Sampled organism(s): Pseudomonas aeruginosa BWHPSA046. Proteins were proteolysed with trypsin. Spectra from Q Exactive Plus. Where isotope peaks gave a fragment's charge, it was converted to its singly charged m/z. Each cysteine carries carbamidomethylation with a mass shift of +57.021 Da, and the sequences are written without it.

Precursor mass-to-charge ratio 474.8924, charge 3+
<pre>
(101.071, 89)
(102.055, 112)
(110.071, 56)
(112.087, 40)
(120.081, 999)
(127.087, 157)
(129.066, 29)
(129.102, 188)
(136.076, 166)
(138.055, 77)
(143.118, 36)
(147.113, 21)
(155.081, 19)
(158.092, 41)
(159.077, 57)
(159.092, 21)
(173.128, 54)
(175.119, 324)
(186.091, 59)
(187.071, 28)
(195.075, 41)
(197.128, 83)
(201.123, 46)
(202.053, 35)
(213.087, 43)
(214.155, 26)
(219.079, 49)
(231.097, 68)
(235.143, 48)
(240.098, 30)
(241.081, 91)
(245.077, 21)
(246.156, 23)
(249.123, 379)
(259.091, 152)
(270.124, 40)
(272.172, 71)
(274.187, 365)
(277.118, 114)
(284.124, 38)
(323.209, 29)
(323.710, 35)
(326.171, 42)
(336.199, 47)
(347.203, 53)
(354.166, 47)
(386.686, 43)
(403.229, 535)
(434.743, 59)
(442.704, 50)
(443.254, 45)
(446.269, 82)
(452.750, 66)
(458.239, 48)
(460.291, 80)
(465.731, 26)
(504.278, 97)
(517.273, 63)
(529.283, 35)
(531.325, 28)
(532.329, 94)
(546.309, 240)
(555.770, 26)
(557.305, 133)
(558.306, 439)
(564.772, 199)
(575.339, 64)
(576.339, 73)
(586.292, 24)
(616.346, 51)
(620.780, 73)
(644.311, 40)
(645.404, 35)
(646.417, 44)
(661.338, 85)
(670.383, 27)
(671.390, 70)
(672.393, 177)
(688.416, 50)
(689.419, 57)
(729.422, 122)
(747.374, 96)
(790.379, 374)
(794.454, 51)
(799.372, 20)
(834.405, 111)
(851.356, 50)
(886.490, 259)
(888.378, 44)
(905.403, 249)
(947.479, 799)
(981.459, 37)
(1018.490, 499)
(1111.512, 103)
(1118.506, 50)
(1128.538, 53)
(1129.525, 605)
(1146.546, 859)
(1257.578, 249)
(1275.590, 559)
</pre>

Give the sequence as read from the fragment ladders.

A precursor at m/z 474.8924 with charge 3+ means a neutral mass of 1421.655 Da.

y ions, from the C-terminus, starting at water plus a proton (19.018):
y1 175.119: +156.101 = R
y? 546.309: +371.190 = residues not identified by this step
y? 661.338: +115.029 = D
y? 790.379: +129.041 = E
y? 905.403: +115.024 = D
y? 1018.490: +113.087 = L/I
y? 1146.546: +128.056 = Q
y? 1275.590: +129.044 = E
Delta (MH+ - last y): 147.07 = F

Combined: FEQLDED<371.190>R. These steps give only the mass of each gap. Each L may be isoleucine.

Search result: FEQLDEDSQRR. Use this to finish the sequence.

371.190: SQR, 371.192 by calculation
Calculated mass 1421.654 Da; observed 1421.655 Da.

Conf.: very strong
Peak assignments:
imm Q: 101.071
imm E: 102.055
imm R-NH3: 112.087
imm F: 120.081
y1-NH3: 158.092
y1: 175.119
int DE: 245.077
a2: 249.123
b2: 277.118
y6-H2O++: 386.686
y4-NH3: 529.283
y4: 546.309
y9-H2O++: 564.772
y5-NH3: 644.311
y5: 661.338
y6: 790.379
y7-NH3: 888.378
y7: 905.403
y8: 1018.490
y9-H2O: 1128.538
y9-NH3: 1129.525
y9: 1146.546
y10-H2O: 1257.578
y10: 1275.590